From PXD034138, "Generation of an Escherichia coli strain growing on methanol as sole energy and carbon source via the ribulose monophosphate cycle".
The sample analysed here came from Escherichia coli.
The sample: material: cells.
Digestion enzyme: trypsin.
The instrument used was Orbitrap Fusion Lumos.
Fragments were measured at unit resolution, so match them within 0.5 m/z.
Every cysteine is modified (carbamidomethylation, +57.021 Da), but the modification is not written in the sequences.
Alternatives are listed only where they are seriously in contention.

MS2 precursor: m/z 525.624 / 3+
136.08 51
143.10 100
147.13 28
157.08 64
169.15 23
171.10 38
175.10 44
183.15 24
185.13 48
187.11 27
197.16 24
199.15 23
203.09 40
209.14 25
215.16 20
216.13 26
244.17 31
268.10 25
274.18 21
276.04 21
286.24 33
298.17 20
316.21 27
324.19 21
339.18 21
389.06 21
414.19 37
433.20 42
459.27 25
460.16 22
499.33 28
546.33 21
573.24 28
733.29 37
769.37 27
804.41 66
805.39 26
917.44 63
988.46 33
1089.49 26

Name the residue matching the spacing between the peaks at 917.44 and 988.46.
The residue matching the gap of 71.02 is alanine (A), residue mass 71.04.

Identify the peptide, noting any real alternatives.
1. AVMALTALASDRIDK - 0.99

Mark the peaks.
a2+ at 143.10, y1+ at 147.13, b2+ at 171.10, b4++ at 187.11, a3+ at 274.18, y8++ at 459.27, y6+ at 733.29, y7+ at 804.41, y7+ M+1 at 805.39, y8+ at 917.44, y9+ at 988.46, y10+ at 1089.49